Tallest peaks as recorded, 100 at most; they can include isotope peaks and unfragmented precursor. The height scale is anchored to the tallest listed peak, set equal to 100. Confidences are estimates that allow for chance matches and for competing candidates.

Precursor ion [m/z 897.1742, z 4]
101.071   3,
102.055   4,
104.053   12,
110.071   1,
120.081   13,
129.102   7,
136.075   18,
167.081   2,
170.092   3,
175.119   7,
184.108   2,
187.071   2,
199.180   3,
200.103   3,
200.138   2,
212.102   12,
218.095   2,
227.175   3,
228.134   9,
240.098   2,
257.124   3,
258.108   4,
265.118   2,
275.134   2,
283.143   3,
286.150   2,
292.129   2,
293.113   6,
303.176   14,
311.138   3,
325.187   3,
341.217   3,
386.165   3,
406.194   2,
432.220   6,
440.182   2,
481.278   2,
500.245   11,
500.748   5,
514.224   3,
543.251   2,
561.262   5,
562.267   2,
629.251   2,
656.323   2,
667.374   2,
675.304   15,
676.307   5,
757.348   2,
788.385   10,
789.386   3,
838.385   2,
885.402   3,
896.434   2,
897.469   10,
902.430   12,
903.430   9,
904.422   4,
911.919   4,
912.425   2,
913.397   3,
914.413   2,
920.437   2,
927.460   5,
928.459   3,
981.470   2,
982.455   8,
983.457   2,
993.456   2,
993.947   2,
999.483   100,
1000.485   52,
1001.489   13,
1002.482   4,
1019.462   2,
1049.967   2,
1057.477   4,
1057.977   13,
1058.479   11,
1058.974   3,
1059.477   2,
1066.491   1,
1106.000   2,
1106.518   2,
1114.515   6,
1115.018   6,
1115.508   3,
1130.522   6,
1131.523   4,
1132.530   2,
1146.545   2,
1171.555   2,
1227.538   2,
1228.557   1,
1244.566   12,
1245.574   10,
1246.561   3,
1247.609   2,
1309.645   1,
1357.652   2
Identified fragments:
  175.119 y1 +R
  303.176 y2 +Q
  432.220 y3 +E
  561.262 y4 +E
  675.304 y5 +N
  788.385 y6 +L
  902.430 y7 +N
  999.483 y8 +P
  500.245 y8++
  1130.522 y9 +M
  1244.566 y10 +N
  1357.652 y11 +L
  187.071 b2 +AD
  258.108 b3 +A
  386.165 b4 +Q
  629.251 b6 +Q(deam)N
  757.348 b7 +K
  904.422 b8 +F
  1146.545 b10 +NK
  838.385 b15++
  911.919 b16++ +F
  993.456 b17++ +Y
  1057.977 b18++ +E
  1114.515 b19++ +I
  286.150 y2-NH3
  543.251 y4-H2O
  885.402 y7-NH3
  981.470 y8-H2O
  982.455 y8-NH3
  1227.538 y10-NH3
  240.098 b3-H2O
  1106.000 b19-NH3++
  184.108 int. PN-CO
  199.180 int. IL-CO
  200.103 int. AQ
  200.138 int. LN-CO
  212.102 int. PN
  227.175 int. IL
  228.134 int. LN
  257.124 int. QQ
  265.118 int. YE-CO
  283.143 int. FY-CO
  293.113 int. YE
  311.138 int. FY
  325.187 int. PNL
  341.217 int. ILN
  406.194 int. YEI
  440.182 int. FYE
  101.071 imm(Q)
  102.055 imm(E)
  104.053 imm(M)
  120.081 imm(F)
  136.075 imm(Y)
  500.748 y8++ 13C
  562.267 y4 13C
  676.307 y5 13C
  789.386 y6 13C
  903.430 y7 13C
  912.425 b16++ 13C
  983.457 y8-NH3 13C
  1000.485 y8 13C
  1001.489 y8 13C2
  1058.479 b18++ 13C
  1058.974 b18++ 13C2
  1059.477 b18++ 13C3
  1115.018 b19++ 13C
  1131.523 y9 13C
  1132.530 y9 13C2
  1245.574 y10 13C
Candidate: ADAQQ(deam)NKFNKDQQSAFYEILNMPNLNEEQR selected as M+1 90%
Theoretical neutral mass: 3583.6638 Da; Measured neutral mass: 3584.668 Da (M+1 peak)

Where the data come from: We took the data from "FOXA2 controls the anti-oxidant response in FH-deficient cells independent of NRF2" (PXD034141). Species of origin: Mus musculus. Recorded for this sample: strain: Fh1fl/fl cell line; material: cells; genotype: wild type (Fh1 floxed); time: 48 hours culture; extract: RIME immunoprecipitation, on-bead tryptic digest. The digestion used trypsin. Mass spectrometer Q Exactive HF, fragmentation HCD.